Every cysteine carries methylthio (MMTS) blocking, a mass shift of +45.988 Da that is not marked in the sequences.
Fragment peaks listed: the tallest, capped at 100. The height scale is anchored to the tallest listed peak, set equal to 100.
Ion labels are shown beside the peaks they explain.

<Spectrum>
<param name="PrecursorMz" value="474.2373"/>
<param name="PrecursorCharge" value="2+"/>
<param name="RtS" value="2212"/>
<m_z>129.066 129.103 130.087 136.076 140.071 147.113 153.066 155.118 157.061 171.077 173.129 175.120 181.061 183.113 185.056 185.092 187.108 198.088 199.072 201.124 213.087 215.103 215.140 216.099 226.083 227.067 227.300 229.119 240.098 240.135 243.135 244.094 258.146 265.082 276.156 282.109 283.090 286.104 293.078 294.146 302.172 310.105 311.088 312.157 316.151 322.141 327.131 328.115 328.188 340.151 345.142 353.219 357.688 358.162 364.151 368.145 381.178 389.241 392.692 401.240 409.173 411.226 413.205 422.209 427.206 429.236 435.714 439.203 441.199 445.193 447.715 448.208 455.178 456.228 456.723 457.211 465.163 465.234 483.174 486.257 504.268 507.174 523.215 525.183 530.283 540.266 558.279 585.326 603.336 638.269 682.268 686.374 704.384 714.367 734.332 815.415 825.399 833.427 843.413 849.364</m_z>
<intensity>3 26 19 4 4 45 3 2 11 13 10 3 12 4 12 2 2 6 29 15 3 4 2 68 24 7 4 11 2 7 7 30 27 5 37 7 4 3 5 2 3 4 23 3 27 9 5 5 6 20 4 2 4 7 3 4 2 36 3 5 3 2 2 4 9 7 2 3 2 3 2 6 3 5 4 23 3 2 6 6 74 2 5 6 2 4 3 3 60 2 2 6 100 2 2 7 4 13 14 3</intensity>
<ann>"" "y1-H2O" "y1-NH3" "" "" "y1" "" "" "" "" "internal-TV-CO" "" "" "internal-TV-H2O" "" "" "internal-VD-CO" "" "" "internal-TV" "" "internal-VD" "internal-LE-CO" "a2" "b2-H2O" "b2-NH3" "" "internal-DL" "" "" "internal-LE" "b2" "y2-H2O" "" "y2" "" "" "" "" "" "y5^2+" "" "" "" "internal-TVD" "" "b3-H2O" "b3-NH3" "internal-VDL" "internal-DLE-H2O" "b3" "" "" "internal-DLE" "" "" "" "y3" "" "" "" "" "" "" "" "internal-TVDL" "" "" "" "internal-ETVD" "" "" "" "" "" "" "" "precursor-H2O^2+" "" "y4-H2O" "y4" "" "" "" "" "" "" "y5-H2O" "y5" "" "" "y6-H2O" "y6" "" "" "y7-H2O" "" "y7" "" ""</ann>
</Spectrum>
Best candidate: NETVDLEK, probability 0.99
Chemical formula: C39H66N10O17
Precursor mass error: -0.7 ppm
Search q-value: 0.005
Neutral mass: 946.460 Da
Order not fixed by the main ion series: none

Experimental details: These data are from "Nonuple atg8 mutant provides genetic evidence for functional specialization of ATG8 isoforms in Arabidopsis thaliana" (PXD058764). The specimen is from Arabidopsis thaliana. Sample conditions: strain: Col-0; material: seedlings, 7-day-old; extract: streptavidin pull-down of biotinylated proteins, on-bead trypsin digest. Proteolysis: trypsin. The measurements used Orbitrap Exploris 480 as the mass spectrometer and HCD for fragmentation.